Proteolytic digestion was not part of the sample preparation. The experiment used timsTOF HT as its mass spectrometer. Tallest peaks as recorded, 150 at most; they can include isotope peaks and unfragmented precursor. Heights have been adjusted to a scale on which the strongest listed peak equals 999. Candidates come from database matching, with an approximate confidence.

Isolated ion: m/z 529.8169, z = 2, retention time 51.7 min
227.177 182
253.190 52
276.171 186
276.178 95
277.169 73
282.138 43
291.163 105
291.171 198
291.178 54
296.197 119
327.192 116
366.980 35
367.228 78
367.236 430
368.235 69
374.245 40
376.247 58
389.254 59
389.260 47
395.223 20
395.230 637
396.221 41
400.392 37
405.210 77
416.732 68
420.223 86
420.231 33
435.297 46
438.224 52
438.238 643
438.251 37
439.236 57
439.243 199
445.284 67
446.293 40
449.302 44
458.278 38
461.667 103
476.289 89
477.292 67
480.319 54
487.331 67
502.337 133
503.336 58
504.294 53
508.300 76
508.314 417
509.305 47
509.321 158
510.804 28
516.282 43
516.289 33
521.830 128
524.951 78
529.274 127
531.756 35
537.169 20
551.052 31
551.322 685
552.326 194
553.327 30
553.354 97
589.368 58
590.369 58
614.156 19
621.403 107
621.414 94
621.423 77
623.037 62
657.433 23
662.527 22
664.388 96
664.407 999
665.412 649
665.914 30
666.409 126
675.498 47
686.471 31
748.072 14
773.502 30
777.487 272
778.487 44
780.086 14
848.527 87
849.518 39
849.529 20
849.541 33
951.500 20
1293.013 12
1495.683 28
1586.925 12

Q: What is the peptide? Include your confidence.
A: (pyro)-QVAILLFKSG
Reliability: 99%
Runners-up: none

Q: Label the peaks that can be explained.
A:
y3: 291.16
y4: 438.24
y5: 551.32
y6: 664.41
y7: 777.49
y7 2+: 389.25
y8: 848.53
b4: 395.23
b5: 508.31
b6: 621.40
y4-H2O: 420.22
a4: 367.24
a5: 480.32
internal IL: 227.18
internal FK: 276.17
internal LLF: 374.25
internal LFKS: 476.29
internal ILLF: 487.33
a4 isotope: 368.24
y4 isotope: 439.24
b5 isotope: 509.32
y5 isotope: 552.33
y5 2nd isotope: 553.33
y6 isotope: 665.41
y7 isotope: 778.49
y8 isotope: 849.53

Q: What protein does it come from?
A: Dynein light chain 1, cytoplasmic (Dynll1, P63168), residues 80 to 89; number of other genes with the same peptide: 2.

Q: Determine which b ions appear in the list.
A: b4, b5 and b6.